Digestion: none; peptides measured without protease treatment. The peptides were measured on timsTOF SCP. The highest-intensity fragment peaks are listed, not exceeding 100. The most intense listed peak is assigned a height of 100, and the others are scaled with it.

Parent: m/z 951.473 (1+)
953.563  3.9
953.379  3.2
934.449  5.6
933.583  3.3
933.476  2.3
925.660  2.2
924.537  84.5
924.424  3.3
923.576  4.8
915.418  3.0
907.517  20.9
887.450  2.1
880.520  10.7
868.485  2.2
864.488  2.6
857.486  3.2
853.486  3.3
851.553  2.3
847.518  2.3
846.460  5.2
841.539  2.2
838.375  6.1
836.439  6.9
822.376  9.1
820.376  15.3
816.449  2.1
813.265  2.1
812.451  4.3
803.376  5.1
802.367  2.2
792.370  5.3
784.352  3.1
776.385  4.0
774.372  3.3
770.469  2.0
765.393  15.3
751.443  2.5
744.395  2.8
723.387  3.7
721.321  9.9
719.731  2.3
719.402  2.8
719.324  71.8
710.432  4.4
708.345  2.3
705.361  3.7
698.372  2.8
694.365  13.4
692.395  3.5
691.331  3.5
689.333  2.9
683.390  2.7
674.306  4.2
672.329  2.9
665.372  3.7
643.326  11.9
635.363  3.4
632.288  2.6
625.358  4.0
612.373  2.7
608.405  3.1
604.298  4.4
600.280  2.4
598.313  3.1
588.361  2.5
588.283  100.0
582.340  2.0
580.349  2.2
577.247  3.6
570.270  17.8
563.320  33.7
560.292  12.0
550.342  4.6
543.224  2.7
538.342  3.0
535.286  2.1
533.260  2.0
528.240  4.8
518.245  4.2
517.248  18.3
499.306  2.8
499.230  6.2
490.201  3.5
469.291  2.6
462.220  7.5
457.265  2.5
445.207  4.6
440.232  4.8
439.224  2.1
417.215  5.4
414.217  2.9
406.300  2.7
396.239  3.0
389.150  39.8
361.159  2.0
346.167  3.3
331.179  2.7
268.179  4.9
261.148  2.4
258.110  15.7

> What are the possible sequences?
DAAMKAMTI - confident, 99%

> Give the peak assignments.
b6 at 588.283 | b7 at 719.324 | b4 at 389.150 | y5 at 563.320 | b5 at 517.248 | b6-H2O at 570.270 | b3 at 258.110 | b8 at 820.376 | y6 at 694.365 | a6 at 560.292 | MKAM internal at 462.220 | y8 at 836.439 | b5-H2O at 499.230 | prec-NH3 at 934.449 | y4-H2O at 417.215 | a8 at 792.370 | b5 13C at 518.245 | a7 at 691.331 | AMK internal at 331.179 | b8-H2O at 802.367 | a4 at 361.159

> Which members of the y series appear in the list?
y5, y6 and y8.

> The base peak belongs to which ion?
m/z 588.283 represents b6, namely the first 6 residues (DAAMKA), charge 1+.

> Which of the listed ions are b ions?
b3, b4, b5, b6, b7 and b8.